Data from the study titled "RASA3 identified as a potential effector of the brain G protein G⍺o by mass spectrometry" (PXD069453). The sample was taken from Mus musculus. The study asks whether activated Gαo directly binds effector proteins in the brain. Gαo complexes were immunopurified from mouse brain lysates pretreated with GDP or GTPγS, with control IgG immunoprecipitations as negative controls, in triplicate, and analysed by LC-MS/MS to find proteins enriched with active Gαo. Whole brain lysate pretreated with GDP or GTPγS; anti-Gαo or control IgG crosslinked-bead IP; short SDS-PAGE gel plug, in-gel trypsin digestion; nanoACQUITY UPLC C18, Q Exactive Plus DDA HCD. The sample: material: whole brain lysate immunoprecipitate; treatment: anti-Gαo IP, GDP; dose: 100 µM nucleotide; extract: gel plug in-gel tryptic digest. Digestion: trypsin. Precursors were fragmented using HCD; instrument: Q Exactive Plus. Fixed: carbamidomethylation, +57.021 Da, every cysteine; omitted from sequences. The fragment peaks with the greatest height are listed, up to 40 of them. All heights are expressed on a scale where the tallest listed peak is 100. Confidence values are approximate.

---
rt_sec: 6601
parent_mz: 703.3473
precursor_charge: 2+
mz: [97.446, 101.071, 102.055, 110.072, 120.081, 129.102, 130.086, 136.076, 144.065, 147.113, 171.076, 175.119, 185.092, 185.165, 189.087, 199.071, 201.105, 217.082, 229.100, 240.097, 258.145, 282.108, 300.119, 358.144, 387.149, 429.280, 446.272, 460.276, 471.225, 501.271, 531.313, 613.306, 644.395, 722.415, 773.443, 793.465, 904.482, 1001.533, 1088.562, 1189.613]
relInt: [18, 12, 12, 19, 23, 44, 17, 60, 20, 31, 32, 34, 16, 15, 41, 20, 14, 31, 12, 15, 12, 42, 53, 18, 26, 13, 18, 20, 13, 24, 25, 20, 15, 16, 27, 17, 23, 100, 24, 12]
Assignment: DTTSPMELAALEK
Match probability: 99%
Mods: none
Precursor error: -0.4 ppm
Intensity explained: 63%
Bond coverage: 9 of 12
Protein match: Phosphofurin acidic cluster sorting protein 1 (Pacs1, Q8K212)
Precursor neutral mass: 1404.680 Da
Order not shown by the fragments: D1-T2, A10-E12
Marked peaks:
* 147.11 = y1
* 460.28 = y4
* 531.31 = y5
* 644.40 = y6
* 773.44 = y7
* 904.48 = y8
* 1001.53 = y9
* 501.27 = y9^2+
* 1088.56 = y10
* 1189.61 = y11
* 217.08 = b2
* 129.10 = y1-H2O
* 130.09 = y1-NH3
* 258.15 = y2-H2O
* 199.07 = b2-H2O
* 300.12 = b3-H2O
* 387.15 = b4-H2O
* 189.09 = a2
* 185.09 = int(SP)
* 201.11 = int(PM-CO)
* 229.10 = int(PM)
* 358.14 = int(PME)
* 471.23 = int(PMEL)
* 102.06 = immonium E